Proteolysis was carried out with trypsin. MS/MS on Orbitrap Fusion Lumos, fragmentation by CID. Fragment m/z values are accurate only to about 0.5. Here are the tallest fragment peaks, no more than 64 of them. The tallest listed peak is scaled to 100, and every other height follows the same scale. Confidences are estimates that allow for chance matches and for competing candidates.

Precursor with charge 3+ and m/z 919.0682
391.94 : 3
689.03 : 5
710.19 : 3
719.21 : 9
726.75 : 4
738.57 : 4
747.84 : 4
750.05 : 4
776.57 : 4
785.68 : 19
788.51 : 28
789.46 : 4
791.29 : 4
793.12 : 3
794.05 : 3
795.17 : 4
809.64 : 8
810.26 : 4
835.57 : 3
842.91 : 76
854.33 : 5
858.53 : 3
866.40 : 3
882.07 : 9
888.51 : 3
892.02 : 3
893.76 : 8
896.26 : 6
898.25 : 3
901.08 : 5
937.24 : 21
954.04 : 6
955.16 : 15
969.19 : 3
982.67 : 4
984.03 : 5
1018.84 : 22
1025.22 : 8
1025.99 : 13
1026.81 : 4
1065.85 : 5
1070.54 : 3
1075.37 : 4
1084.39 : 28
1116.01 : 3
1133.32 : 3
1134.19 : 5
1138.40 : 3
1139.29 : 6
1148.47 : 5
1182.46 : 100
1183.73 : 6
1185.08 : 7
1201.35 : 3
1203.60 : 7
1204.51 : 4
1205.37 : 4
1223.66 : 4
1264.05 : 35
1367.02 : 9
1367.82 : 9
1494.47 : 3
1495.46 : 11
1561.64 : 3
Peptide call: VEYPVMYSTDPENGHMFNC[Nethylmaleimide]IQR
Est. probability: 90%
Modifications: N-ethylmaleimide on C19 | Molecular formula: C120H175N31O38S3 | Theoretical neutral mass: 2754.1876 Da | Precursor mass error: -1.8 ppm | Cleavages seen: 7 of 21 | From protein: Glutathione S-transferase 3, mitochondrial (Mgst3, Q9CPU4) | Protein positions: 38-59 | Protein's organism: Mus musculus | Measured neutral mass: 2754.183 Da
Annotated peaks: 391.94 = b3+ | 719.21 = b6+ | 785.68 = y12++ | 788.51 = y19+++ | 842.91 = y13++ or y20+++ | 882.07 = b7+ | 893.76 = y14++ | 937.24 = y15++ | 969.19 = b8+ | 1018.84 = y16++ | 1084.39 = y17++ | 1182.46 = y19++ | 1264.05 = y20++